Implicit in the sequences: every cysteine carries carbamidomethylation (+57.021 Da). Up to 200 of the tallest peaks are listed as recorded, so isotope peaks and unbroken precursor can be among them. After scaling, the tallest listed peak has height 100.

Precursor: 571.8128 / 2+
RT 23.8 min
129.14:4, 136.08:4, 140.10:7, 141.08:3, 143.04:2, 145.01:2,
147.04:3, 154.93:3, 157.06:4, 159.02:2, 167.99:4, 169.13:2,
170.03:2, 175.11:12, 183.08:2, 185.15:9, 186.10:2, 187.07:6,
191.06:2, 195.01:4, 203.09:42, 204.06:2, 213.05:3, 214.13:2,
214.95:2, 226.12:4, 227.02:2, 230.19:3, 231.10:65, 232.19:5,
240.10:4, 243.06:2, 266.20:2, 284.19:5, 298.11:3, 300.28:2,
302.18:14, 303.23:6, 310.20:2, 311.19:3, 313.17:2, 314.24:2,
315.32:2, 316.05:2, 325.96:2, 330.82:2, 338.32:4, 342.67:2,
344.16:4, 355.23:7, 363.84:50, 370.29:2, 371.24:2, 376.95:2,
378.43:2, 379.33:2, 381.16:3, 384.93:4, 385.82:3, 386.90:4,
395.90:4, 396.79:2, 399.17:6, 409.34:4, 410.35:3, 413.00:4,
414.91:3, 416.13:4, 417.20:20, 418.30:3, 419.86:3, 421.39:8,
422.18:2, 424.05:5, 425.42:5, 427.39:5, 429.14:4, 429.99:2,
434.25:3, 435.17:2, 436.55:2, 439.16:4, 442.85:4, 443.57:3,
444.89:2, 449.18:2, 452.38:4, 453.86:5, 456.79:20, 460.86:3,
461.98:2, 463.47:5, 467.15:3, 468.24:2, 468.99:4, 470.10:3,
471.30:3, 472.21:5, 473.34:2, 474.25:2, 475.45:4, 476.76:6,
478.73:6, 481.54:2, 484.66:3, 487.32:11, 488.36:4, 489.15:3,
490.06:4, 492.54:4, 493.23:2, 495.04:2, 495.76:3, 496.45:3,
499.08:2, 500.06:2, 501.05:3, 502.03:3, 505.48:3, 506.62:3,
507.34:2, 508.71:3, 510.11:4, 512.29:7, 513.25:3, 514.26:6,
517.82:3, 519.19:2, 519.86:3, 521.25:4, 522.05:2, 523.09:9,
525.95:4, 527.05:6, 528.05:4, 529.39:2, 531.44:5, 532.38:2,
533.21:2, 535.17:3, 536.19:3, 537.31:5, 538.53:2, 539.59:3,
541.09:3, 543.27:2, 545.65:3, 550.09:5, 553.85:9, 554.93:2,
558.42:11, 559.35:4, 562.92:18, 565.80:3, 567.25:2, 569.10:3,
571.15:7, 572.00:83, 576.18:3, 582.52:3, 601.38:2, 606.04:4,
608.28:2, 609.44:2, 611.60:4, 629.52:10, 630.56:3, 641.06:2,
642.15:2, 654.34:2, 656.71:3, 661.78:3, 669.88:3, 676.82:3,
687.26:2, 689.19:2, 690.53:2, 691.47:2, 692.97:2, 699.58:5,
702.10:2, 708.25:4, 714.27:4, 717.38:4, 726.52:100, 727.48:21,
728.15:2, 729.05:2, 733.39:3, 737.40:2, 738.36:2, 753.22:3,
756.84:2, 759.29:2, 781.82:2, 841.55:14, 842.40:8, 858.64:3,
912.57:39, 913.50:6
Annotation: 175.11 (y_1) | 203.09 (a_2) | 231.10 (b_2) | 284.19 (b_3-H2O) | 302.18 (b_3) | 363.84 (y_7^2+) | 417.20 (b_4) | 418.30 (b_4 M+1) | 456.79 (y_9^2+) | 487.32 (y_4) | 488.36 (y_4 M+1) | 514.26 (b_5) | 558.42 (y_5) | 559.35 (y_5 M+1) | 562.92 (parent-H2O^2+) | 629.52 (y_6) | 630.56 (y_6 M+1) | 726.52 (y_7) | 727.48 (y_7 M+1) | 841.55 (y_8) | 842.40 (y_8 M+1) | 912.57 (y_9) | 913.50 (y_9 M+1)
Rank 1: TEADPAAALKR 0.50 or TEADPAAAIKR 0.50
Mass alone cannot separate the I and L versions.
Neutral mass: 1141.611 Da

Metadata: The study's record names Rhizobium sp. Leaf68 and Sphingomonas sp. Leaf257. The digest was prepared with trypsin. The measurements used Orbitrap Fusion as the mass spectrometer and HCD for fragmentation. The fragment scans are low resolution (about ±0.5 m/z).